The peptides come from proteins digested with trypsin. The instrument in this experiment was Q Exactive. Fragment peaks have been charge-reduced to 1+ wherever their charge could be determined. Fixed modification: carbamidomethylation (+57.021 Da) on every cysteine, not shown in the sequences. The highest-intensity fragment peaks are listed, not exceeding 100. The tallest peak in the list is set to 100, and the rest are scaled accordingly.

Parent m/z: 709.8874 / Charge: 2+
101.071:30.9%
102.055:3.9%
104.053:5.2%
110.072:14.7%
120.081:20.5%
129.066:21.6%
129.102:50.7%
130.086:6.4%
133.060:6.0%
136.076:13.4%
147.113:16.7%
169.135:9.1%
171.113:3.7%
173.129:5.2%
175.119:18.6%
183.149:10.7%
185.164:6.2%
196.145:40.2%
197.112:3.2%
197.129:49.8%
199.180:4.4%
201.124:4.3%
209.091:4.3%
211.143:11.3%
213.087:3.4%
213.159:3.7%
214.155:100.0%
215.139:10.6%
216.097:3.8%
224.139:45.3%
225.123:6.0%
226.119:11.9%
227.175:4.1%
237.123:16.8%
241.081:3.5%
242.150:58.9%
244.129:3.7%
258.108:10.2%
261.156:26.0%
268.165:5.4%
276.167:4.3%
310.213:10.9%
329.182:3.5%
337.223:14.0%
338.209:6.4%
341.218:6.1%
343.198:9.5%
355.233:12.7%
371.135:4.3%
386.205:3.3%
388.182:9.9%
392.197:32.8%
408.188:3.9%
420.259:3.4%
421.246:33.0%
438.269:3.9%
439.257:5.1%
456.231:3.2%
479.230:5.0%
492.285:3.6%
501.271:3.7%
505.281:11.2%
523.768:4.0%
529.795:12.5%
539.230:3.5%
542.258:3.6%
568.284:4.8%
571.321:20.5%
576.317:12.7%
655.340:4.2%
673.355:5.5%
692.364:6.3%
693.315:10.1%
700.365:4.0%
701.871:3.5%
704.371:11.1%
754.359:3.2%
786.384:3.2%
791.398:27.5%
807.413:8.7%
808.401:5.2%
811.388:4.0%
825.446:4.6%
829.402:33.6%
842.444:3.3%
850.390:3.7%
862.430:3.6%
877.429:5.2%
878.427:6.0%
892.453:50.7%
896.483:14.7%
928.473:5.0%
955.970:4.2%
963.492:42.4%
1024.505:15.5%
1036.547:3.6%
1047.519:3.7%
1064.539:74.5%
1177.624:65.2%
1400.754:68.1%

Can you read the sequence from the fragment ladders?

The precursor is at m/z 709.8874, its charge is 2+, and its neutral mass is 1417.760 Da.

With water plus a proton (19.018) as the starting point, the y ladder from the C-terminus reads:
y1 147.113: +128.095 = K
y2 261.156: +114.043 = N
y3 392.197: +131.041 = M
y4 505.281: +113.084 = L/I
y5 576.317: +71.036 = A
y6 704.371: +128.054 = Q
y8 892.453: +188.082 = a gap, perhaps S + T
y9 963.492: +71.039 = A
y10 1064.539: +101.047 = T
y11 1177.624: +113.085 = L/I
MH+ - last y ion: 241.14 = a gap, perhaps L/I + Q

The b series is read from the N-terminus and starts from a proton (1.007):
b2 242.150: +241.143 = a gap, perhaps L/I + Q
b3 355.233: +113.083 = L/I

Partial sequence: (241.143 Da)LTA(188.082 Da)QALMNK. Each L may be isoleucine.

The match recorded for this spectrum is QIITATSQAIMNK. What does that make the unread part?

- QI: calculated 241.143, observed 241.143
- TS: calculated 188.080, observed 188.082
Whole peptide: calculated 1417.760 Da, measured 1417.760.

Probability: 0.99
Matched peaks: 101.07 is a(1); 104.05 is Imm-M; 129.10 is y(1)-H2O; 130.09 is y(1)-NH3; 147.11 is y(1); 197.13 is IT-H2O internal; 199.18 is II-CO internal; 214.16 is a(2); 215.14 is IT internal; 216.10 is SQ internal; 224.14 is b(2)-H2O; 225.12 is b(2)-NH3; 227.18 is II internal; 242.15 is b(2); 244.13 is y(2)-NH3; 261.16 is y(2); 337.22 is b(3)-H2O; 338.21 is b(3)-NH3; 355.23 is b(3); 388.18 is ATSQ internal; 392.20 is y(3); 438.27 is b(4)-H2O; 439.26 is b(4)-NH3; 505.28 is y(4); 523.77 is y(10)-H2O²⁺; 576.32 is y(5); 704.37 is y(6); 825.45 is b(8)-H2O; 892.45 is y(8); 896.48 is b(9)-H2O; 963.49 is y(9); 1047.52 is y(10)-NH3; 1064.54 is y(10); 1177.62 is y(11)